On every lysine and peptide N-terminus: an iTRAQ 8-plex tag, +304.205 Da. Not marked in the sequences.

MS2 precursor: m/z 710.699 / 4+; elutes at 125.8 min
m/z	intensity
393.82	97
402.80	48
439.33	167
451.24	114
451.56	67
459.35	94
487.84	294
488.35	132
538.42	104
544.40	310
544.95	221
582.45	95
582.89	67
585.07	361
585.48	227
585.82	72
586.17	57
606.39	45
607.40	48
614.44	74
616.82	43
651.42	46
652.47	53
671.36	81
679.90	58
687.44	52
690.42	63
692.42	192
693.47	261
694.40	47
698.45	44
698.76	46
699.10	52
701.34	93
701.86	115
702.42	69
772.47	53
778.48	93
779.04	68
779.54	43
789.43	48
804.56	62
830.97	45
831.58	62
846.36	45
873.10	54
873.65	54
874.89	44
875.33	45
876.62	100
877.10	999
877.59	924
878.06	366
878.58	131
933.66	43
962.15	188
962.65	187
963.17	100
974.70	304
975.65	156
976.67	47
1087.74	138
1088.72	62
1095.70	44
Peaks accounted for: [(877.10, "y10++"), (585.07, "y10+++"), (544.40, "b8++"), (974.70, "b7+"), (962.15, "y12++"), (975.65, "b7+ isotope"), (1087.74, "b8+"), (451.24, "y1+"), (671.36, "y3+"), (614.44, "y2+"), (1088.72, "b8+ isotope"), (804.56, "b5+"), (873.10, "b11++"), (772.47, "y4+"), (687.44, "b4-H2O+"), (1095.70, "y7+"), (933.66, "y11++")]
ID: SLVTVLGIPQKPIITGYK (prob. 99%)
Modified residues: only the fixed ones
Calculated monoisotopic mass: 2838.7715 Da
Matched intensity: 36%
Cleavages seen: 9 of 17
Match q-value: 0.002
Taxon: Mus musculus
Measured neutral mass: 2838.767 Da
Residues whose order the peaks leave open: S1-V5, P9-K11, P12-I14

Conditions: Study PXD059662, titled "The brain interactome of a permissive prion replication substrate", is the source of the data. Source organism: Mus musculus. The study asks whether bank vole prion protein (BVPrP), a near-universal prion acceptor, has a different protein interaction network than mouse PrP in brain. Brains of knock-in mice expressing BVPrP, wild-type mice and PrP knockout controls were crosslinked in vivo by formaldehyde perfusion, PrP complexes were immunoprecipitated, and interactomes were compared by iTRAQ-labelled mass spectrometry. Recorded for this sample: material: brain; treatment: in vivo formaldehyde crosslinking (transcardiac perfusion); extract: anti-PrP immunoprecipitation eluate (HuM-D18 Fab), tryptic peptides. Enzymatic digestion was performed using trypsin. The instrument was Orbitrap Fusion, and the fragmentation method was CID. Low-resolution MS/MS; allow 0.5 m/z on fragment masses.